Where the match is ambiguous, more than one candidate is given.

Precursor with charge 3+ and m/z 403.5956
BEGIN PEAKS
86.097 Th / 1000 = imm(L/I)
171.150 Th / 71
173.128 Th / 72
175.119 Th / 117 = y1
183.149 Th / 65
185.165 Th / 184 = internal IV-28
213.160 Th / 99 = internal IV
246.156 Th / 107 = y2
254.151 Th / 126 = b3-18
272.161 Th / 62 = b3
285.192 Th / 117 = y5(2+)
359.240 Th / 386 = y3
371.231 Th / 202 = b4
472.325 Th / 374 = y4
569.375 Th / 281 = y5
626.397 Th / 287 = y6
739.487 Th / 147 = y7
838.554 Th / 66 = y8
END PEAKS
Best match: ASIVVLGPILAR
ID confidence: 0.99
Other possibilities: n/a
Modifications: none | Elemental formula: C56H101N15O14 | Precursor mass error: -0.2 ppm | Matched intensity: 94% | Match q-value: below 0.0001 | From protein: UDP-N-acetylglucosamine 1-carboxyvinyltransferase 1 (murA1, Q8DT57) | Protein positions: 97-108 | Taxon: Streptococcus mutans | Precursor neutral mass: 1207.765 Da | Stretches of unproven order: A1-I3

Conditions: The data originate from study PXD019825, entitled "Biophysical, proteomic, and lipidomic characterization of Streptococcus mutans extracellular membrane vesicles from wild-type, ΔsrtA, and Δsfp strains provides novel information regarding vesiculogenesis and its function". Taxonomy: Streptococcus mutans serotype C. Sample details: material: cytoplasmic membrane; medium: Terleckyj defined medium; genotype: srtA deletion. Proteolysis: trypsin. Instrument of acquisition: Q Exactive HF.